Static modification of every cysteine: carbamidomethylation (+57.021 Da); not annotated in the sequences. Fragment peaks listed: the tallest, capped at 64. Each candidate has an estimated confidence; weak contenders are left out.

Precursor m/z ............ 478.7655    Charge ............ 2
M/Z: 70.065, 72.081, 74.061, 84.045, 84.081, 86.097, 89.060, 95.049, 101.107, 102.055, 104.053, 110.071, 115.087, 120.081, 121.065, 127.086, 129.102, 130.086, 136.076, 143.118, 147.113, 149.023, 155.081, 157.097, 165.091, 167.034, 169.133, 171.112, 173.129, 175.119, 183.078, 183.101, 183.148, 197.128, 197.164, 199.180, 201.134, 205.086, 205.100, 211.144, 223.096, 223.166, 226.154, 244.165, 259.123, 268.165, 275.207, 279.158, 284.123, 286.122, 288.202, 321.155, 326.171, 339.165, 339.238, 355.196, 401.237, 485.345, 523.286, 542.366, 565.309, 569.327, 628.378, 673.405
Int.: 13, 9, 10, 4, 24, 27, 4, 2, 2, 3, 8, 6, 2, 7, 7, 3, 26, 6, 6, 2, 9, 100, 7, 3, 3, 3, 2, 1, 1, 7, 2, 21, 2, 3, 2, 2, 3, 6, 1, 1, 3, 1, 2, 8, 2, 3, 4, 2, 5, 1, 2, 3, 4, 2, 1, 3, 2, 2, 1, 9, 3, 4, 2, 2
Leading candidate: (pyro)-QATMGPLKK (prob. 99%)
Elemental formula: C42H73N11O12S
Calculated monoisotopic mass: 955.5161 Da
Precursor error: +0.4 ppm
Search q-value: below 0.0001
Organism: Schistosoma mansoni
Residues whose order the peaks leave open: Q1-A2, P6-L7
Peak labels: 86.097 -> L/I immonium; 129.102 -> y1-18; 84.081 -> K-17 immonium; 70.065 -> P immonium; 74.061 -> T immonium; 542.366 -> y5; 147.113 -> y1; 104.053 -> M immonium; 155.081 -> a2; 130.086 -> y1-17; 284.123 -> b3; 275.207 -> y2; 84.045 -> a1; 268.165 -> internal-GPL; 485.345 -> y4; 673.405 -> y6; 101.107 -> K immonium; 183.078 -> b2; 339.238 -> internal-PLK; 286.122 -> internal-MGP

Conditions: The sample derives from Schistosoma mansoni. Recorded for this sample: material: male head; time: adult, 45 days after mouse infection; sex: male. Cleavage enzyme: trypsin.